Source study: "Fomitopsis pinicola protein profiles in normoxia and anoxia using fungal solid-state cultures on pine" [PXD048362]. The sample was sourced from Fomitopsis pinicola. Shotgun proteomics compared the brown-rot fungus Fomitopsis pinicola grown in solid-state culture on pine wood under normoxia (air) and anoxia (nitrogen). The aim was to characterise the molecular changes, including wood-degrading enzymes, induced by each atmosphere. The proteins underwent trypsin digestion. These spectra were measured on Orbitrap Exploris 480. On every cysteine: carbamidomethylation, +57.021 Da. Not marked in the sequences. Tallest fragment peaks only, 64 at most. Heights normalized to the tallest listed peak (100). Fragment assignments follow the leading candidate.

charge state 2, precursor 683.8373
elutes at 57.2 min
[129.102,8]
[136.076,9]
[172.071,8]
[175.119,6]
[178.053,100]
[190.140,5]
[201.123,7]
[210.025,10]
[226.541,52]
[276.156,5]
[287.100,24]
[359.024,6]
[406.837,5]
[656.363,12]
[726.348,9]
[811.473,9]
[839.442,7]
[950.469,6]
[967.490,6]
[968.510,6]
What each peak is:
m/z 276.16: y2 +EK
m/z 726.35: y6
m/z 839.44: y7 +I
m/z 967.49: y8 +Q
m/z 172.07: b2 +GN
m/z 287.10: b3 +D
m/z 129.10: y1-H2O
m/z 950.47: y8-NH3
m/z 136.08: imm(Y)
Peptide: GNDLQIGMYVEK (confidence 0.50); or GNDIQIGMYVEK (confidence 0.50)
Measured neutral mass: 1365.660 Da